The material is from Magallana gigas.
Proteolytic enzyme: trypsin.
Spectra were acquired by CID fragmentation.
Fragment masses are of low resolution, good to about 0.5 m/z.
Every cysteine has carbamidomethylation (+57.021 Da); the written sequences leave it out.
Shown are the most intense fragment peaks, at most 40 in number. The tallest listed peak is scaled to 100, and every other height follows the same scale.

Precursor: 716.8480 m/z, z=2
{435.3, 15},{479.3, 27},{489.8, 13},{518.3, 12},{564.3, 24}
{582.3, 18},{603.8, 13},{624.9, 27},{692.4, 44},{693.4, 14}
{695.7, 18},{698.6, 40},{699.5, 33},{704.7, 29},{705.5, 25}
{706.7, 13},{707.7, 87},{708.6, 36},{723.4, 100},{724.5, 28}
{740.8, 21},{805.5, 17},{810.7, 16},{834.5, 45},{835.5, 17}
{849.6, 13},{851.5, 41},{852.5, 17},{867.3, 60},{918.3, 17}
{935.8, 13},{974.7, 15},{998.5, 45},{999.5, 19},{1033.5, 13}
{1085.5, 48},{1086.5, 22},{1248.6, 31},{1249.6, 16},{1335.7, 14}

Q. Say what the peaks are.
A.
479.3 → y5
723.4 → y7 +PF
851.5 → y8 +Q
998.5 → y9 +F
1085.5 → y10 +S
1248.6 → y11 +Y
624.9 → y11²⁺
1335.7 → y12 +S
435.3 → b4
582.3 → b5 +F
834.5 → y8-NH3
564.3 → b5-H2O
692.4 → b6-H2O
707.7 → precursor-H2O²⁺
693.4 → b6-H2O 13C
724.5 → y7 13C
835.5 → y8-NH3 13C
852.5 → y8 13C
999.5 → y9 13C
1086.5 → y10 13C
1249.6 → y11 13C

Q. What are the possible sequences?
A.
1) PSYSFQPFGFAGK (very strong)

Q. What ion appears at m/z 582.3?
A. The peak at m/z 582.3 is the ion b5, which here means the first 5 residues (PSYSF), charge 1+.

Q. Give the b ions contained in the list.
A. b4 and b5.

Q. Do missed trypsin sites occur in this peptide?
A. Count: 0.